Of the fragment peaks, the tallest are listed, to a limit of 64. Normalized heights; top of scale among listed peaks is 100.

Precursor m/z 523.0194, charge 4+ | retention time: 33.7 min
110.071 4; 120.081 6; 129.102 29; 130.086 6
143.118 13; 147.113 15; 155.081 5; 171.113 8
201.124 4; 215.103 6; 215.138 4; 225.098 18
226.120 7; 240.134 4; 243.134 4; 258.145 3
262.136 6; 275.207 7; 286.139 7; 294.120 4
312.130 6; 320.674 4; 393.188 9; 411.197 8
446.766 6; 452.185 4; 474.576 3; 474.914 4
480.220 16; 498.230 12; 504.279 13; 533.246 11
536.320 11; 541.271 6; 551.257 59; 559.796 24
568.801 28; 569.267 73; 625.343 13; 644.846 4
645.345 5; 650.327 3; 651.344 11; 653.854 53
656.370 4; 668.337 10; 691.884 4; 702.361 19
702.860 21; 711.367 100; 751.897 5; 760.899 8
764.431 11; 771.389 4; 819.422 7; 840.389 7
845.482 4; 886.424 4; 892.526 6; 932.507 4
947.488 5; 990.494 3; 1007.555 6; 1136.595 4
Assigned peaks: y1 +K = 147.113, y2 +K = 275.207, y4 +NF = 536.320, y5 +D = 651.344, y6 +L = 764.431, y7 +K = 892.526, y7^2+ = 446.766, y8 +D = 1007.555, y8^2+ = 504.279, y9 +E = 1136.595, y9^2+ = 568.801, y10^2+ +L = 625.343, y11^2+ +G = 653.854, y12^2+ +D = 711.367, y12^3+ = 474.576, y13^2+ +V = 760.899, b2 +SH = 225.098, b3 +S = 312.130, b4 +V = 411.197, b5 +S = 498.230, b6 +A = 569.267, b7 +V = 668.337, b9 +DG = 840.389, y1-H2O = 129.102, y1-NH3 = 130.086, y9-H2O^2+ = 559.796, y11-H2O^2+ = 644.846, y11-NH3^2+ = 645.345, y12-H2O^2+ = 702.361, y12-NH3^2+ = 702.860, y13-H2O^2+ = 751.897, b3-H2O = 294.120, b4-H2O = 393.188, b5-H2O = 480.220, b6-H2O = 551.257, b7-H2O = 650.327, a6 = 541.271, internal AV-CO = 143.118, internal AV = 171.113, internal VD = 215.103, internal LE-CO = 215.138, internal VSA-H2O = 240.134, internal LE = 243.134, internal VSA = 258.145, internal AVD = 286.139, imm(H) = 110.071, imm(F) = 120.081, y12^3+ isotope = 474.914
Top candidate: SHSVSAVDGLEDKLDNFKK
Match probability: 0.99
Other possibilities: nothing close
Modified residues: none; Calculated monoisotopic mass: 2088.0487 Da; Bonds covered: 16 of 18; Order not shown by the fragments: S1-H2, N16-F17

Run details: The peptide ions were fragmented by HCD. No biological sample was used; the peptides were synthesised.